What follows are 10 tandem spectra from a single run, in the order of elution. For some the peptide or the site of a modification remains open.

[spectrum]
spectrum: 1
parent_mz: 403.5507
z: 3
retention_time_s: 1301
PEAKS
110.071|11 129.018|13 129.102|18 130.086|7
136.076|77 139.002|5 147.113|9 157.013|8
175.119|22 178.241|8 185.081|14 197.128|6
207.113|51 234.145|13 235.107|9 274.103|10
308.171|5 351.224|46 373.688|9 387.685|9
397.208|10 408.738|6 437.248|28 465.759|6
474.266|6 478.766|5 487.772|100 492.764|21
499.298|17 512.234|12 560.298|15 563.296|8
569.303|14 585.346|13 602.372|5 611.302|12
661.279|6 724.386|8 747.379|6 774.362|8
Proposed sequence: AYTGDVSALRR (0.99)
Modifications: none | Molecular formula: C51H85N17O17 | Monoisotopic mass: 1207.6309 Da | Error: -0.5 ppm | Cleavage: one end was not made by the enzyme
Peak labels:
175.119,y(1)
602.372,y(5)
351.224,y(6)²⁺
408.738,y(7)²⁺
437.248,y(8)²⁺
487.772,y(9)²⁺
569.303,y(10)²⁺
235.107,b(2)
585.346,y(5)-NH3
478.766,y(9)-H2O²⁺
560.298,y(10)-H2O²⁺
207.113,a(2)
274.103,internal TGD
136.076,imm(Y)

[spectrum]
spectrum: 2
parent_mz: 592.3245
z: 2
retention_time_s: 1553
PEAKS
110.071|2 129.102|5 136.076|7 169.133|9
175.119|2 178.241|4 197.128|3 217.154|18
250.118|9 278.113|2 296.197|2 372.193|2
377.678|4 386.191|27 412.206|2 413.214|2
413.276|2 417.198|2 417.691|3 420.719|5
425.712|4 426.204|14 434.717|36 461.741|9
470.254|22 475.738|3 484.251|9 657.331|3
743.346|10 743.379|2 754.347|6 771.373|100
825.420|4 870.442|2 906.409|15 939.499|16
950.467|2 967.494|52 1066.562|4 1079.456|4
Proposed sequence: SAIRDNNPVVV (0.99)
Modifications: none | Molecular formula: C50H86N16O17 | Monoisotopic mass: 1182.6357 Da | Error: -1.0 ppm | Cleavage: one end was not made by the enzyme
Peak labels:
217.154,y(2)
413.276,y(4)
657.331,b(6)
771.373,b(7)
386.191,b(7)²⁺
434.717,b(8)²⁺
967.494,b(9)
484.251,b(9)²⁺
1066.562,b(10)
754.347,b(7)-NH3
377.678,b(7)-NH3²⁺
425.712,b(8)-H2O²⁺
426.204,b(8)-NH3²⁺
950.467,b(9)-NH3
475.738,b(9)-NH3²⁺
743.379,a(7)
939.499,a(9)
169.133,internal PV-CO
197.128,internal PV
296.197,internal PVV

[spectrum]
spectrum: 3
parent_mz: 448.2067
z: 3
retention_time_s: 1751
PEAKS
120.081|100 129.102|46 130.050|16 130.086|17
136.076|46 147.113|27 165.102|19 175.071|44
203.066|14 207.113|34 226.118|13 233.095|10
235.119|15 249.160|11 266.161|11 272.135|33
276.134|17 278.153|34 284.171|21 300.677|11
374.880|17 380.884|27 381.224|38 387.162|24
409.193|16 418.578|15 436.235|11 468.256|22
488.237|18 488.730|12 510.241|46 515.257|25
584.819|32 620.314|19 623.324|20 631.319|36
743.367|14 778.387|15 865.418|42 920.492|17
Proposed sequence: DSFQSFYSPHK (0.99)
Modifications: none | Molecular formula: C62H83N15O19 | Monoisotopic mass: 1341.5990 Da | Error: -0.5 ppm | Cleavage: one end was not made by the enzyme
Peak labels:
147.113,y(1)
284.171,y(2)
381.224,y(3)
468.256,y(4)
631.319,y(5)
778.387,y(6)
865.418,y(7)
203.066,b(2)
129.102,y(1)-H2O
130.086,y(1)-NH3
266.161,y(2)-H2O
226.118,y(4)-NH3²⁺
488.237,y(8)-H2O²⁺
488.730,y(8)-NH3²⁺
175.071,a(2)
235.119,internal PH
276.134,internal FQ
120.081,imm(F)
136.076,imm(Y)

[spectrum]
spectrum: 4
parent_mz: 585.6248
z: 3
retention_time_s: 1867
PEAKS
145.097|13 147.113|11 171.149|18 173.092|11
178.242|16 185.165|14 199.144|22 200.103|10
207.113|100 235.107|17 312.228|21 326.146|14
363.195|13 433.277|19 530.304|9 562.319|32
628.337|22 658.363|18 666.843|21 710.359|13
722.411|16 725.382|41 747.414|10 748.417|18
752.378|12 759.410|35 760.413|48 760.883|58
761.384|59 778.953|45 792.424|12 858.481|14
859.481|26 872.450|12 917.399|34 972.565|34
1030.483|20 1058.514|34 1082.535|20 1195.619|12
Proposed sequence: SFTSHIDELYESAKK (0.99)
Modifications: none | Molecular formula: C78H119N19O27 | Monoisotopic mass: 1753.8523 Da | Error: +0.2 ppm | Cleavage: one end was not made by the enzyme
Peak labels:
147.113,y(1)
433.277,y(4)
562.319,y(5)
725.382,y(6)
363.195,y(6)²⁺
1082.535,y(9)
1195.619,y(10)
666.843,y(11)²⁺
710.359,y(12)²⁺
760.883,y(13)²⁺
235.107,b(2)
917.399,b(8)
1030.483,b(9)
207.113,a(2)
326.146,internal TSH
761.384,y(13)²⁺ isotope

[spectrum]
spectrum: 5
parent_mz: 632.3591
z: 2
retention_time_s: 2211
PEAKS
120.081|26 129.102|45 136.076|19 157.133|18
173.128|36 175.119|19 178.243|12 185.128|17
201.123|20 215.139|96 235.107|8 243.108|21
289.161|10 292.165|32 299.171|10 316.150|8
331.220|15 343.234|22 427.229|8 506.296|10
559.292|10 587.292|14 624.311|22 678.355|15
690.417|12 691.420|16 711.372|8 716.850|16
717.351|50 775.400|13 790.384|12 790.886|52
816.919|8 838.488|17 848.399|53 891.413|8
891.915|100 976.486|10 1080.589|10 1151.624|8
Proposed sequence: LANQFAIYKPV (0.99)
Modifications: none | Molecular formula: C61H94N14O15 | Monoisotopic mass: 1262.7023 Da | Error: +1.1 ppm | Cleavage: one end was not made by the enzyme
Peak labels:
215.139,y(2)
343.234,y(3)
506.296,y(4)
690.417,y(6)
185.128,b(2)
299.171,b(3)
427.229,b(4)
157.133,a(2)
120.081,imm(F)
136.076,imm(Y)

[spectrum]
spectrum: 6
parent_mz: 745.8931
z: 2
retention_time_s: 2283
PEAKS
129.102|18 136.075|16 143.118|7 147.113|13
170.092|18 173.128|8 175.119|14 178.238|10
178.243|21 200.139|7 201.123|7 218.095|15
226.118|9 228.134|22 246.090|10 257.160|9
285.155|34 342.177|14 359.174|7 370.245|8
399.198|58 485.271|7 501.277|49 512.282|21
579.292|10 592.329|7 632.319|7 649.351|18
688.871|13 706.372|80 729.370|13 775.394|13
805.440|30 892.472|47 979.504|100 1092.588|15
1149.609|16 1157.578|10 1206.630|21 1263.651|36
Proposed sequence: (carb)-AIGGGLSSVGGGSSTIK (0.85)
Modifications: carbamylation on the N-terminus | Molecular formula: C61H107N19O24 | Monoisotopic mass: 1489.7736 Da | Error: -1.3 ppm
Peak labels:
147.113,y(1)
592.329,y(6)
649.351,y(7)
706.372,y(8)
805.440,y(9)
892.472,y(10)
979.504,y(11)
1092.588,y(12)
1149.609,y(13)
1206.630,y(14)
1263.651,y(15)
688.871,y(16)²⁺
228.134,b(2)
285.155,b(3)
342.177,b(4)
399.198,b(5)
512.282,b(6)
129.102,y(1)-H2O
200.139,a(2)
257.160,a(3)
173.128,internal LS-CO
201.123,internal LS

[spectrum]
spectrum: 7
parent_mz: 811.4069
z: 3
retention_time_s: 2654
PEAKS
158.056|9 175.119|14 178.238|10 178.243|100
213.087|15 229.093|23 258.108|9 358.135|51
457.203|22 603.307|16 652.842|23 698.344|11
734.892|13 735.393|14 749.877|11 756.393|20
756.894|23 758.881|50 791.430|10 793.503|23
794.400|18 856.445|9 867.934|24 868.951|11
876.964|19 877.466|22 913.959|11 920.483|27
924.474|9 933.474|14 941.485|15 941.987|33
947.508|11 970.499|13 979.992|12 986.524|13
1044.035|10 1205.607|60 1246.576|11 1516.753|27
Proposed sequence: (carb)-GGAEVQIFAPDVPQMHVIDHTK (0.40)
Peak labels:
1205.607,y(10)
603.307,y(10)²⁺
652.842,y(11)²⁺
1516.753,y(13)
758.881,y(13)²⁺
794.400,y(14)²⁺
867.934,y(15)²⁺
924.474,y(16)²⁺
158.056,b(2)
229.093,b(3)
358.135,b(4)
457.203,b(5)
698.344,b(7)
749.877,y(13)-H2O²⁺
979.992,y(17)-NH3²⁺
213.087,internal PD
258.108,internal GAE

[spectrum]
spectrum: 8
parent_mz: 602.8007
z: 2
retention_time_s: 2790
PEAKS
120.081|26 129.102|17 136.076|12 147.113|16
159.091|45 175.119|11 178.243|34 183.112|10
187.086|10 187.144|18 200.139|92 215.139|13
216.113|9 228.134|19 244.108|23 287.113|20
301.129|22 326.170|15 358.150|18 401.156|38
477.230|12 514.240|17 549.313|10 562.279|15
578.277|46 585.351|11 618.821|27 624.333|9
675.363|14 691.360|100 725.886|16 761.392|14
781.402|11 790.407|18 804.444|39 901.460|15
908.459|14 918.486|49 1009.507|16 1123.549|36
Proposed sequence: (carb)-GWNILTNSEK (0.80)
Peak labels:
147.113,y(1)
477.230,y(4)
578.277,y(5)
691.360,y(6)
804.444,y(7)
918.486,y(8)
287.113,b(2)
401.156,b(3)
514.240,b(4)
129.102,y(1)-H2O
901.460,y(8)-NH3
187.144,internal LT-CO
200.139,internal NI-CO
215.139,internal LT
228.134,internal NI
301.129,internal WN
159.091,imm(W)

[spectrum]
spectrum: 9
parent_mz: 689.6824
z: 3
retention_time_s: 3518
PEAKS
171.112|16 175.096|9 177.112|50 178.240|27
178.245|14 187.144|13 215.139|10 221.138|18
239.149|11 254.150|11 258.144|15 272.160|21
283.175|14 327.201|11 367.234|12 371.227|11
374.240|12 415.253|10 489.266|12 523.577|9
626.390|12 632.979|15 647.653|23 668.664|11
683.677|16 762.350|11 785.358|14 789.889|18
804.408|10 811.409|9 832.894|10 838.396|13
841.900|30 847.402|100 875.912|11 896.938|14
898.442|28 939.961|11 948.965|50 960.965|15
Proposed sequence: GLTLIELWEGLTVDDVQK plus a calcium ion in place of two protons (+37.947 Da), site not determined (0.40)
Peak labels:
374.240,y(3)
489.266,y(4)
804.408,y(7)
785.358,y(13)²⁺
841.900,y(14)²⁺
898.442,y(15)²⁺
948.965,y(16)²⁺
632.979,y(16)³⁺
171.112,b(2)
272.160,b(3)
258.144,y(2)-NH3
832.894,y(14)-H2O²⁺
939.961,y(16)-H2O²⁺
254.150,b(3)-H2O
367.234,b(4)-H2O
683.677,parent-H2O³⁺
371.227,internal GLTV

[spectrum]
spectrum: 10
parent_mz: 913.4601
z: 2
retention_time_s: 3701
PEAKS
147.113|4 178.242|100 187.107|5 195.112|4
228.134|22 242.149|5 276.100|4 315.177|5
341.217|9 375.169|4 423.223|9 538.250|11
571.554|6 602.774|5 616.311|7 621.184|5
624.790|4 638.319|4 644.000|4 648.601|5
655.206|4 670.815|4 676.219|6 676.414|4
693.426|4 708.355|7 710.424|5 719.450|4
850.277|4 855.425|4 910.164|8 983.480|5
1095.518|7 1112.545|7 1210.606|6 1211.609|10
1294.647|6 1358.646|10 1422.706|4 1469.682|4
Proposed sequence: (carb)-ALLQM(ox)VQQFAVDFEK (0.90)
Modifications: carbamylation on the N-terminus and oxidation on M5 | Molecular formula: C82H128N20O25S | Monoisotopic mass: 1824.9080 Da | Error: -1.3 ppm
Peak labels:
147.113,y(1)
423.223,y(3)
538.250,y(4)
708.355,y(6)
855.425,y(7)
983.480,y(8)
1210.606,y(10)
228.134,b(2)
341.217,b(3)
616.311,b(5)
670.815,y(11)-NH3²⁺
375.169,internal QM(ox)V

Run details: Source organism: Homo sapiens. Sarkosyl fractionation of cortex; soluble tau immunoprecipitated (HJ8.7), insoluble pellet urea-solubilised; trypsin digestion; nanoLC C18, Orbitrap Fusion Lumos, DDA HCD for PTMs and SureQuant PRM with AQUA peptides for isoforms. Sample details: material: post mortem brain cortex. The digestion used trypsin. Instrument used: Orbitrap Fusion Lumos. Fragmentation used: HCD.